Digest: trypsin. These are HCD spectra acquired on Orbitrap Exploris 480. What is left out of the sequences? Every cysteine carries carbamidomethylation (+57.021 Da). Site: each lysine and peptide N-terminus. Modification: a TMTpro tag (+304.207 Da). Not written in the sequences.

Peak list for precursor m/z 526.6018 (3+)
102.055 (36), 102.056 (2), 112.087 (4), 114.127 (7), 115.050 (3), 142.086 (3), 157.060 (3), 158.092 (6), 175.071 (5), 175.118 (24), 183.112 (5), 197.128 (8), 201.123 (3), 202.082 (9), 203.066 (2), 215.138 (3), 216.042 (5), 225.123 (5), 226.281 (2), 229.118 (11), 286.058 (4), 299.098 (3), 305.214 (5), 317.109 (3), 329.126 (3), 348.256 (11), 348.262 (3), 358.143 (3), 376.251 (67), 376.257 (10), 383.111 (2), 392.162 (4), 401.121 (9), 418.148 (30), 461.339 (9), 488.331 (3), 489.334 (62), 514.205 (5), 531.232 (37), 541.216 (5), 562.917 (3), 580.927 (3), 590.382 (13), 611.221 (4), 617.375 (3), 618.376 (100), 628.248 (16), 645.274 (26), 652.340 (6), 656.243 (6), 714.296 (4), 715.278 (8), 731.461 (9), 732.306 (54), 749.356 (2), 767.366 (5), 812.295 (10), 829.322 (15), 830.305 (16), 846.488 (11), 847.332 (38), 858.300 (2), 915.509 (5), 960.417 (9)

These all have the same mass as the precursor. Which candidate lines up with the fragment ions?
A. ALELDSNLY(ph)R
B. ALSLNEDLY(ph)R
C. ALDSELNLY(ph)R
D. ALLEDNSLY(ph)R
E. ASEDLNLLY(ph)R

Answer: A
b and y ions matched: 12 for A, 5 for B, 6 for C, 9 for D and 4 for E.

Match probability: 0.99
Interpreted peaks: 102.06 (Imm-E), 112.09 (Imm-R-NH3), 158.09 (y1-NH3), 175.07 (internal DS-CO), 175.12 (y1), 201.12 (internal LD-CO), 202.08 (internal SN), 203.07 (internal DS), 216.04 (Imm-Y(ph)), 229.12 (internal LD), 299.10 (internal DSN-H2O), 305.21 (whole tag), 317.11 (internal DSN), 348.26 (a1), 358.14 (y5-NH3++), 376.25 (b1), 401.12 (y2-NH3), 418.15 (y2), 461.34 (a2), 489.33 (b2), 514.21 (y3-NH3), 531.23 (y3), 590.38 (a3), 618.38 (b3), 628.25 (y4-NH3), 645.27 (y4), 714.30 (y5-H2O), 715.28 (y5-NH3), 731.46 (b4), 732.31 (y5), 829.32 (y6-H2O), 830.31 (y6-NH3), 846.49 (b5), 847.33 (y6), 915.51 (b6-H2O), 960.42 (y7)